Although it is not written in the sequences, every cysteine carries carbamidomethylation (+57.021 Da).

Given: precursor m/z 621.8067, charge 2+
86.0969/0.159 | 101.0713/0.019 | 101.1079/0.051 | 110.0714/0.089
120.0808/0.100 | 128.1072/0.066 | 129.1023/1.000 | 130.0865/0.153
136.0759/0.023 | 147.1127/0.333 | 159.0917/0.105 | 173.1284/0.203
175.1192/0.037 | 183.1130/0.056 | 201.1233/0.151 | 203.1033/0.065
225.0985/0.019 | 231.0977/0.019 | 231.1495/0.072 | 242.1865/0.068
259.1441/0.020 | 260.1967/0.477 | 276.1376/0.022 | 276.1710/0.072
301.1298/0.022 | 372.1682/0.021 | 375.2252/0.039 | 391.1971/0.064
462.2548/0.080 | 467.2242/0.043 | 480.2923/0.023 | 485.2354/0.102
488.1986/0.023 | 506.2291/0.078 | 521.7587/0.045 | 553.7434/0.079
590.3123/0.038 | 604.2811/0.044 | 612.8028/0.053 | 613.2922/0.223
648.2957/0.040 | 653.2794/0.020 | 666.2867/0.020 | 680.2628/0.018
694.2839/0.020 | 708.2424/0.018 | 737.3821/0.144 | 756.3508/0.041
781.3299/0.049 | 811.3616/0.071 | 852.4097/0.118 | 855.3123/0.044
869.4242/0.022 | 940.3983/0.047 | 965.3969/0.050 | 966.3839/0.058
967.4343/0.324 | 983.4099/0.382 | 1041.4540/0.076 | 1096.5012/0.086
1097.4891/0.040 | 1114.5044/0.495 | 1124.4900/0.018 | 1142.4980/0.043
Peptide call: KFDDFQSDLK
Chance of being right: 99%
Alternatives: nothing close
PTMs: none; Calculated mass: 1241.5928 Da; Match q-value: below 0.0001; From protein: Spectrin alpha chain (NEZAVI_LOCUS11186, A0A9P0HHY6); Species: Nezara viridula; Residues whose order the peaks leave open: none
Matched peaks: 86.0969 (Imm-L/I); 101.0713 (Imm-Q); 101.1079 (a1); 120.0808 (Imm-F); 129.1023 (y1-18); 130.0865 (y1-17); 147.1127 (y1); 242.1865 (y2-18); 259.1441 (b2-17); 260.1967 (y2); 276.1710 (b2); 375.2252 (y3); 391.1971 (b3); 462.2548 (y4); 506.2291 (b4); 590.3123 (y5); 612.8028 (prec-18(2+)); 613.2922 (prec-17(2+)); 737.3821 (y6); 852.4097 (y7); 965.3969 (b8-18); 966.3839 (b8-17); 967.4343 (y8); 983.4099 (b8); 1096.5012 (b9); 1114.5044 (y9)
Probable second peptide in the scan: VTTEYYHSEL (2+), giving 201.1233 (b2); 485.2354 (y4); 648.2957 (y5); 811.3616 (y6); 940.3983 (y7); 1041.4540 (y8); 1142.4980 (y9)

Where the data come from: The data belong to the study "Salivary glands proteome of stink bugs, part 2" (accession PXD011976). The material is from Nezara viridula. Experimental condition: material: salivary glands; sex and stage: mature female; extract: soluble protein extract, trypsin digest. Enzyme used for proteolysis: trypsin. The spectra were recorded on Q Exactive Plus.